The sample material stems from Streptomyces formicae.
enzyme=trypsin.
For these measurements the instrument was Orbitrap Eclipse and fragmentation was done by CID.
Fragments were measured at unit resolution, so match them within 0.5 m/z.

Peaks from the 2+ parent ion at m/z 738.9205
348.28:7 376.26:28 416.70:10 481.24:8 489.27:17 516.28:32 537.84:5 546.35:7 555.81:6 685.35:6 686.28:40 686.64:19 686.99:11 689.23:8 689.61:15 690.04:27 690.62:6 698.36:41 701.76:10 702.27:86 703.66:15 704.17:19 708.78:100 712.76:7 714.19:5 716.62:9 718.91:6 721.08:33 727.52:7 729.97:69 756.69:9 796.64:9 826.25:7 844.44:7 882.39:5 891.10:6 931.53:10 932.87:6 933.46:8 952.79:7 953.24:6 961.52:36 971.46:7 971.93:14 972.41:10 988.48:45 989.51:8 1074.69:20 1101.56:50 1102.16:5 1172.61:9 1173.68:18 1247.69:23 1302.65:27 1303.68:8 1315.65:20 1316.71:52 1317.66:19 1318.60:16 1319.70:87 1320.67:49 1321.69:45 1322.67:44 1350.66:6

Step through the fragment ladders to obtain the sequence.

Precursor record: m/z 738.9205 | charge 2+ | neutral mass 1475.826 Da.

y ions read from the C-terminal end; the starting point is water plus a proton (19.018):
y 516.28: +497.26 = residues left unassigned
y 844.44: +328.16 = residues left unassigned
y 931.53: +87.09 = S
y 988.48: +56.95 = G
y 1101.56: +113.08 = L/I
From the final y ion to the full peptide (MH+): 375.27 = A with the terminal +304.21

With a proton (1.007) as the starting point, the b ladder from the N-terminus reads:
b1 376.26: +375.25 = A with the terminal +304.21
b2 489.27: +113.01 = L/I
b3 546.35: +57.08 = G
b 961.52: +415.17 = residues left unassigned
b 1074.69: +113.17 = L/I
b 1173.68: +98.99 = V
b 1302.65: +128.97 = E
Going from the last b ion to the whole peptide (MH+ minus water): 156.17 = R

These steps get as far as [TMTpro]-ALGS{328.16}LVER, leaving the gaps open. L stands for leucine or isoleucine, which have the same mass.

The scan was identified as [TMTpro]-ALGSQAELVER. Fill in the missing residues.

328.16 Da is QAE, whose residues add up to 328.138.
The whole peptide comes to 1475.827 Da, against 1475.826 measured.

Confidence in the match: 0.99
Identified fragments:
parent-18^2+	729.97
y10	1101.56
y9	988.48
b7	961.52
y4	516.28
b1	376.26
b10	1302.65
b8	1074.69
b9	1173.68
b2	489.27
y8	931.53
y9 isotope	989.51
a7	933.46
b10 isotope	1303.68
a1	348.28
y9-17	971.46
y7	844.44
b3	546.35